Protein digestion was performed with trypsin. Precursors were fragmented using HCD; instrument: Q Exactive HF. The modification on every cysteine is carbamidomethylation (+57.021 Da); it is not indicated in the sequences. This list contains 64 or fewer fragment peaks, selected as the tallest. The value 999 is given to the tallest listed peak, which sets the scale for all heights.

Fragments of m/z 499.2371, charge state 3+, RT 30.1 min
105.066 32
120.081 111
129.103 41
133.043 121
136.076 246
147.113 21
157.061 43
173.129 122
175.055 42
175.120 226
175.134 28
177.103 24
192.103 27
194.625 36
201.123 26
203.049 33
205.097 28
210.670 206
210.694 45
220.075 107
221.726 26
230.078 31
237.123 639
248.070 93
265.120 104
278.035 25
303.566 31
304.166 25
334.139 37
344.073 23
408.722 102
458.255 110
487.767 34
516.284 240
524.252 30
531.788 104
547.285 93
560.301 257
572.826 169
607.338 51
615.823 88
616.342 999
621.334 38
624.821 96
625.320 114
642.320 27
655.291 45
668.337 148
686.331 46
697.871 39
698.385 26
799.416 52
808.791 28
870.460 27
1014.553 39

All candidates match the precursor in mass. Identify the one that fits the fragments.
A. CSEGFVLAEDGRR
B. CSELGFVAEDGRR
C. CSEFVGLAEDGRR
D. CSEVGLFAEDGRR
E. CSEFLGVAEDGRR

A, that is, CSEGFVLAEDGRR. The counts of b and y ions that match are 9 for A, 6 for B, 7 for C, 6 for D and 6 for E.

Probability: 99%
Peak annotations: 120.08 imm(F); 133.04 a1; 175.12 y1; 194.63 y3²⁺; 220.08 a2; 248.07 b2; 304.17 int(GFV); 334.14 int(EGF); 408.72 y7²⁺; 458.26 y8²⁺; 531.79 y9²⁺; 560.30 y10²⁺; 615.82 y11-H2O²⁺; 624.82 y11²⁺; 625.32 y11²⁺ iso1; 668.34 y12²⁺; 686.33 y6-NH3; 799.42 y7-NH3